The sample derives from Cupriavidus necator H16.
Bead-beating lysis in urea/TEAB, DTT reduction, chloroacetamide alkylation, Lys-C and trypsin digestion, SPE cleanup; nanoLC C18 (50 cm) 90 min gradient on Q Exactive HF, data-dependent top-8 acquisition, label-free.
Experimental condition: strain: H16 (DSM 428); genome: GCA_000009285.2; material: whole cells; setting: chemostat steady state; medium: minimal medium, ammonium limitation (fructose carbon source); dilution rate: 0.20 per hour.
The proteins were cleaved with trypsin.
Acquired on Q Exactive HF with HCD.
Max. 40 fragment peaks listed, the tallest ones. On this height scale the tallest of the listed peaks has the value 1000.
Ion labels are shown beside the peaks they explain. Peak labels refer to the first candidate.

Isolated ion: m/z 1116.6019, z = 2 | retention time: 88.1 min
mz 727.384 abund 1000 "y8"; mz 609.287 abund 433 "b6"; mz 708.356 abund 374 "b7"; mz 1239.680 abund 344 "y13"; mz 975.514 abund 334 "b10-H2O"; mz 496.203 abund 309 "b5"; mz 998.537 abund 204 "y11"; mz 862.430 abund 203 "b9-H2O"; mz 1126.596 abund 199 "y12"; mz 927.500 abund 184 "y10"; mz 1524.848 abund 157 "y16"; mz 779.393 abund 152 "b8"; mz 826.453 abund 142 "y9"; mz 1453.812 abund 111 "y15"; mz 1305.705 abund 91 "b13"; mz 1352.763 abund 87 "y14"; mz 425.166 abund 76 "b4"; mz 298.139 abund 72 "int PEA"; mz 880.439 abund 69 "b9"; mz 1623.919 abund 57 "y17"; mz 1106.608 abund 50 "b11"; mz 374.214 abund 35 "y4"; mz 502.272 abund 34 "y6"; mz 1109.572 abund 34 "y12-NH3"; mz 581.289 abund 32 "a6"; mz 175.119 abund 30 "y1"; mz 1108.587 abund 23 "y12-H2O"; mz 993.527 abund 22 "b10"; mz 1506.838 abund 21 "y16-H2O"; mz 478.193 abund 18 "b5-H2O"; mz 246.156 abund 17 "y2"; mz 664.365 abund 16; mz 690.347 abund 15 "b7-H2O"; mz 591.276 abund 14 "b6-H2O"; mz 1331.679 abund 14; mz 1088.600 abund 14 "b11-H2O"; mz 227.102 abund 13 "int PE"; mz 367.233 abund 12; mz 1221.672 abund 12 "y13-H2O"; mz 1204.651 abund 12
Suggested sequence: [Gln->pyro-Glu]-QSPEALVATILQATVPQGAGAAR 99%
PTMs: cyclisation to pyroglutamate on the N-terminus
Elemental formula: C97H162N28O32
Calculated monoisotopic mass: 2231.1910 Da
Precursor error: -0.8 ppm
Backbone bonds with an ion: 16 of 22
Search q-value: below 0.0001
Protein: Gluconokinase (gntK, Q0KCF1)
Location: 159-181